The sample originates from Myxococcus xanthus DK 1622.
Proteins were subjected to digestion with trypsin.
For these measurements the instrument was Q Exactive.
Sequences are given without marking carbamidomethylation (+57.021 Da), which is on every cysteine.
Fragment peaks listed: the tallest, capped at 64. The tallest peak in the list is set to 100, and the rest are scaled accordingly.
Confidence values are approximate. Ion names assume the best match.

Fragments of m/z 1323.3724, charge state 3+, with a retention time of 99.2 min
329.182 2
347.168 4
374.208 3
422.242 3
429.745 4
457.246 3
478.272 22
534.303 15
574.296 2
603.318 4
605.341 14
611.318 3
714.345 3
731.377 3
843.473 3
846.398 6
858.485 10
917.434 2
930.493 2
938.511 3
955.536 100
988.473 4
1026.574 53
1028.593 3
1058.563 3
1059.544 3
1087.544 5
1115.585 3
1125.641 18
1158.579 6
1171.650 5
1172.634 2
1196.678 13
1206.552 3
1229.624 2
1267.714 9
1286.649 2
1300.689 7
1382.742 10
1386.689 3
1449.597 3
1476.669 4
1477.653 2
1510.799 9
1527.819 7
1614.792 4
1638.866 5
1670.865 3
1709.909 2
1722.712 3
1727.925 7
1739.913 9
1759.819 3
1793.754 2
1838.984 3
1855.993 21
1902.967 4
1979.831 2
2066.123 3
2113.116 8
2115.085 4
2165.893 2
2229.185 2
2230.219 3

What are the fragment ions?
329.182 = LQS internal, 374.208 = PLY internal, 422.242 = b8 2+, 429.745 = y8 2+, 457.246 = b9-NH3 2+, 478.272 = y9 2+, 534.303 = y4, 603.318 = PLYTQ internal, 605.341 = y5, 731.377 = PLYTQQ internal, 843.473 = b8, 858.485 = y8, 938.511 = y9-NH3, 955.536 = y9, 1026.574 = y10, 1058.563 = b10, 1125.641 = y11, 1171.650 = b11, 1196.678 = y12, 1267.714 = y13, 1300.689 = b12, 1382.742 = y14, 1510.799 = y15, 1527.819 = b15, 1638.866 = y16, 1709.909 = b17-H2O, 1727.925 = b17, 1739.913 = y17, 1855.993 = b18, 1902.967 = y18, 2066.123 = b20, 2113.116 = y20, 2229.185 = b21

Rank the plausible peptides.
- GKPFTALQSQLEGGLSLQPLYTQQDAAVAPPGVAPYVR (secure)

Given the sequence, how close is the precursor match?
Expected m/z 1323.3687; deviation +2.8 ppm.

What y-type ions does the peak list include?
y4, y5, y8, y9, y10, y11, y12, y13, y14, y15, y16, y17, y18 and y20.

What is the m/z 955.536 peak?
Ion: y9. m/z: 955.536. Corresponds to the last 9 residues (PPGVAPYVR), charge 1+.

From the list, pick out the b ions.
b8, b10, b11, b12, b15, b17, b18, b20 and b21.